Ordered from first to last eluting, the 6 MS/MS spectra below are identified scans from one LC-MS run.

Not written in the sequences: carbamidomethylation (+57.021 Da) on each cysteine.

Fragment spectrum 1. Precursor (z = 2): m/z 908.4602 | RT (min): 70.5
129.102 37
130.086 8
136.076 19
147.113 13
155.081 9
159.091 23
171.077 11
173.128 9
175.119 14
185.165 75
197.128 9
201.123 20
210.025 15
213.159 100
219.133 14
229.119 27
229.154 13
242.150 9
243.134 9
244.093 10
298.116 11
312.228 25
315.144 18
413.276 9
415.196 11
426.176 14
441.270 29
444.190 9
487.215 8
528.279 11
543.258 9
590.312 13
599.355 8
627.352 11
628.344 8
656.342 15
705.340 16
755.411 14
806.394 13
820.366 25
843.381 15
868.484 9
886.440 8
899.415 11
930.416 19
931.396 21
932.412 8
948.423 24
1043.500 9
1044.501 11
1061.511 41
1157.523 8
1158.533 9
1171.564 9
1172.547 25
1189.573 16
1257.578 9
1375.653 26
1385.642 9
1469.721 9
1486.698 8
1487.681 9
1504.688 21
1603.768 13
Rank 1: LVVEWQLQDDKN[Deamidated]QSL
Est. probability: 0.90
Not ruled out: LVVEWQLQDDKNQ[Deamidated]SL, probability 0.05
These differ only in where the modification sits.
Share of listed intensity explained: 70% | Organism: Homo sapiens
Matched peaks (top candidate): 213.159 = b(2); 185.165 = a(2); 1061.511 = y(9); 441.270 = b(4); 229.119 = internal-VE; 1375.653 = y(11); 312.228 = b(3); 1172.547 = y(10)-NH3; 820.366 = y(7); 948.423 = y(8); 159.091 = immonium W; 931.396 = y(8)-NH3; 1504.688 = y(12); 201.123 = y(2)-H2O; 930.416 = y(8)-H2O; 315.144 = internal-WQ; 1189.573 = y(10); 705.340 = y(6); 755.411 = b(6); 219.133 = y(2); 426.176 = internal-EWQ-H2O; 590.312 = y(5); 1603.768 = y(13); 415.196 = internal-VEW; 627.352 = b(5); 1044.501 = y(9)-H2O+i; 244.093 = internal-QD; 1171.564 = y(10)-H2O; 1043.500 = y(9)-H2O; 1469.721 = b(12); 868.484 = b(7); 543.258 = internal-VEWQ; 444.190 = internal-EWQ; 413.276 = a(4); 242.150 = internal-QL; 599.355 = a(5); 487.215 = internal-QDDK

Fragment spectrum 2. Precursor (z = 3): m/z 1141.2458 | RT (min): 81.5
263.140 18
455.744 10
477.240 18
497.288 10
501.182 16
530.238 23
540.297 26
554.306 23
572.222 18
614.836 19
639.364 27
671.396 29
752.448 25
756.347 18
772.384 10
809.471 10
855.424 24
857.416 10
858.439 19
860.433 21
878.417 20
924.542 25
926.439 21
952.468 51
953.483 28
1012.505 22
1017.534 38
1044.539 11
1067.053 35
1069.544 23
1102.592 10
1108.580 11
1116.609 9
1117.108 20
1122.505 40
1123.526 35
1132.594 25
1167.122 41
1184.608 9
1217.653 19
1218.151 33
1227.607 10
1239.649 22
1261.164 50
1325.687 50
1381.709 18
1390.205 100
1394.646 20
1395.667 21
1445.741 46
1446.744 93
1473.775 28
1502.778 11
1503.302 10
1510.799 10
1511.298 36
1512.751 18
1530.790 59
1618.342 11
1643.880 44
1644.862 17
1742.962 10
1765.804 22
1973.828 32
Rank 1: WSQQIEESTTVVTTQSAEVGAAETTLTELRR
Est. probability: 0.90
Share of listed intensity explained: 36% | Organism: Homo sapiens
Matched peaks: 1390.205 = y(26)²⁺; 1446.744 = y(27)²⁺; 1325.687 = y(25)²⁺; 1261.164 = y(24)²⁺; 1167.122 = y(22)²⁺; 1017.534 = y(19)²⁺; 1511.298 = y(28)²⁺+i; 1067.053 = y(20)²⁺; 1218.151 = y(23)²⁺+i; 530.238 = b(4); 1117.108 = y(21)²⁺+i; 1217.653 = y(23)²⁺; 1381.709 = y(26)-NH3²⁺; 1618.342 = y(30)²⁺; 1510.799 = y(28)²⁺; 1116.609 = y(21)²⁺

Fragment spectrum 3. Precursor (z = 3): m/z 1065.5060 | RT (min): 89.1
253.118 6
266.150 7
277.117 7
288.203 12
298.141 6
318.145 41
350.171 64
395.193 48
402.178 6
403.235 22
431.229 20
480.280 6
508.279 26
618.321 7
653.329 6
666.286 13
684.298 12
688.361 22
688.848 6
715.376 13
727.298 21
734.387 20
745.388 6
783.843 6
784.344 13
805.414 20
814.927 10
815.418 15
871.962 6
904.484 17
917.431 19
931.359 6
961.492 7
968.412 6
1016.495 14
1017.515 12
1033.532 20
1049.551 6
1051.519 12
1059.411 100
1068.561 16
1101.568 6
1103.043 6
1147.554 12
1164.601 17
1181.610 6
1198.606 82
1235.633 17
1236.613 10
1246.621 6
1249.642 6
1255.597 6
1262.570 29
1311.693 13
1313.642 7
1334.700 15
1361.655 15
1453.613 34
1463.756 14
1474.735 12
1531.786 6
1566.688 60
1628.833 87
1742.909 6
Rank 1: SDHGSSISCQPPAEIPGYLPADTVHLAVEF
Est. probability: 0.90
Share of listed intensity explained: 56% | Organism: Homo sapiens
Matched peaks: 1059.411 = b(10); 1628.833 = y(15); 1198.606 = y(11); 1566.688 = b(15); 395.193 = internal-PPAE; 318.145 = internal-PGY; 1453.613 = b(14); 508.279 = internal-PPAEI; 727.298 = b(14)²⁺; 431.229 = internal-IPGY; 1068.561 = y(20)²⁺; 666.286 = b(7)-H2O; 1311.693 = y(12); 715.376 = y(6); 684.298 = b(7); 1474.735 = y(13); 814.927 = y(15)²⁺; 277.117 = y(2)-H2O; 266.150 = internal-PPA; 1101.568 = y(10); 1531.786 = y(14); 783.843 = b(15)²⁺; 298.141 = internal-PAE; 931.359 = b(9)

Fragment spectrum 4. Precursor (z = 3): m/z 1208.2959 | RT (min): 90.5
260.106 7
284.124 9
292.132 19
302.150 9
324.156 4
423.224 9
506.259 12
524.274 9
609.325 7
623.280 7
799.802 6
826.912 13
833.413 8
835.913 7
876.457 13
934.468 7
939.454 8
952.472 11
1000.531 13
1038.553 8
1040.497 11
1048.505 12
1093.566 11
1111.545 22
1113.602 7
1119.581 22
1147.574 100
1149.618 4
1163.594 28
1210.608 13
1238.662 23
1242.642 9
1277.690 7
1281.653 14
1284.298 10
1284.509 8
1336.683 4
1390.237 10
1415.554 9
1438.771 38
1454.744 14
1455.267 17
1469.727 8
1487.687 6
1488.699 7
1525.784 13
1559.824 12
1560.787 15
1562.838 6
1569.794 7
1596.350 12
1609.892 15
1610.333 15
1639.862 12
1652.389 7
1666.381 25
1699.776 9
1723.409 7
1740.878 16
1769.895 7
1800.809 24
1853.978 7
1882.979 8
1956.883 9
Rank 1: RSN[Deamidated]YTPITNVPPEVTVLTNSPVELREPNVLIC
Est. probability: 0.99
Share of listed intensity explained: 53% | Organism: Homo sapiens
Matched peaks: 1147.574 = b(10); 1438.771 = y(12); 1666.381 = b(30)²⁺; 1238.662 = y(22)²⁺; 1119.581 = a(10); 292.132 = y(2); 1740.878 = y(15); 1454.744 = b(26)²⁺; 1525.784 = y(13); 826.912 = b(15)-H2O²⁺; 876.457 = b(16)-H2O²⁺; 1000.531 = y(8); 1048.505 = b(9); 1639.862 = y(14); 1390.237 = b(25)²⁺; 524.274 = internal-PPEVT; 423.224 = internal-VPPE; 1242.642 = y(10); 833.413 = b(7); 1882.979 = b(17); 623.280 = b(5); 1853.978 = y(16); 1569.794 = b(14); 934.468 = b(8); 1113.602 = y(9); 1769.895 = b(16); 835.913 = b(15)²⁺; 324.156 = internal-PPE; 1336.683 = y(24)-NH3²⁺

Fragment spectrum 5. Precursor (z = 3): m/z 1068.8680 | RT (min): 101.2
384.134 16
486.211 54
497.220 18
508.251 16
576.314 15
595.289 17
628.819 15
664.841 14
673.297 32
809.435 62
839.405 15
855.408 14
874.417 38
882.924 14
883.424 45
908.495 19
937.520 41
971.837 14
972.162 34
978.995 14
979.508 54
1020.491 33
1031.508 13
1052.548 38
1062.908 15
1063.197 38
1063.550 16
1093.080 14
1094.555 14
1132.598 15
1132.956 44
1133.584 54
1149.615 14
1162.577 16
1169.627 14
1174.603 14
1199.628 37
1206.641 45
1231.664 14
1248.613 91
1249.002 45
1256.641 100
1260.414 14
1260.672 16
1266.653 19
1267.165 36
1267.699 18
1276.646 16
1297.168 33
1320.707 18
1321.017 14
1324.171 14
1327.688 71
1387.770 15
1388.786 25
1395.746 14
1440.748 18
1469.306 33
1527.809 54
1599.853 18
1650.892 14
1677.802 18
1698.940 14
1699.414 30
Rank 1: LSGDWNPLHIDPNFASLAGFDKPILHGLC
Est. probability: 0.99
Share of listed intensity explained: 55% | Organism: Homo sapiens
Matched peaks: 1256.641 = y(11); 1248.613 = b(11); 1327.688 = y(12); 809.435 = y(7); 1133.584 = b(10); 486.211 = y(4); 1527.809 = y(14); 883.424 = b(8); 937.520 = y(8); 874.417 = b(16)-NH3²⁺; 1063.197 = precursor-NH3³⁺; 1052.548 = y(9); 1199.628 = y(10); 1267.165 = y(23)²⁺+i; 1020.491 = b(9); 673.297 = b(6); 1266.653 = y(23)²⁺; 1440.748 = y(13); 1677.802 = b(15); 628.819 = y(11)²⁺; 576.314 = internal-PLHID; 839.405 = b(15)²⁺; 978.995 = y(18)²⁺; 1093.080 = y(20)²⁺; 882.924 = b(16)²⁺

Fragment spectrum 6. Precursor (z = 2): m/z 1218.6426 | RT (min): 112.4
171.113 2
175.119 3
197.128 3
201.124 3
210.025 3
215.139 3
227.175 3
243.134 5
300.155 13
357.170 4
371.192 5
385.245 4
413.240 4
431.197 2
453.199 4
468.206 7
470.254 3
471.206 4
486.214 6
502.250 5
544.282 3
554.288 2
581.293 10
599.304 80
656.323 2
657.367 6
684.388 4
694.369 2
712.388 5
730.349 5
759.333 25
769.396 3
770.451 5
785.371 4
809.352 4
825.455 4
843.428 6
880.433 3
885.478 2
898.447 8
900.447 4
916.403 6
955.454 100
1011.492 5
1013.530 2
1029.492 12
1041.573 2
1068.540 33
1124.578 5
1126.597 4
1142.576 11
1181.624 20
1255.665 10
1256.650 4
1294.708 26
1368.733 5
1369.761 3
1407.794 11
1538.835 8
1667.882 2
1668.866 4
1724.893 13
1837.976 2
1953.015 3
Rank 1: IEGIADLGEMILLLPVCPPEEK
Est. probability: 0.99
Share of listed intensity explained: 79% | Organism: Homo sapiens
Matched peaks: 955.454 = y(8); 599.304 = b(6); 1068.540 = y(9); 1294.708 = y(11); 759.333 = y(6); 1181.624 = y(10); 300.155 = b(3); 1724.893 = y(15); 1029.492 = b(10); 1142.576 = b(11); 1407.794 = y(12); 1255.665 = b(12); 581.293 = b(6)-H2O; 1538.835 = y(13); 898.447 = b(9); 371.192 = internal-EGIA; 712.388 = b(7); 502.250 = y(4); 243.134 = b(2); 1368.733 = b(13); 684.388 = a(7); 413.240 = b(4); 385.245 = a(4); 453.199 = internal-PPEE; 215.139 = a(2); 197.128 = internal-PV; 1953.015 = y(17); 880.433 = b(9)-H2O; 227.175 = internal-IL; 171.113 = internal-GI; 431.197 = internal-LGEM; 1667.882 = y(14); 1837.976 = b(17)

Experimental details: Species: Homo sapiens. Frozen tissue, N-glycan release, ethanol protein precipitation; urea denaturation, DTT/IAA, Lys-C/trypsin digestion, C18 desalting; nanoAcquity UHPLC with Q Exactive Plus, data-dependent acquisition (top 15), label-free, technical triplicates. Sample conditions: material: lung tissue; clinical group: lung adenocarcinoma tumor; method: nanoLC-MS/MS, Q Exactive Plus, data-dependent, label-free. For these spectra the fragmentation method was HCD.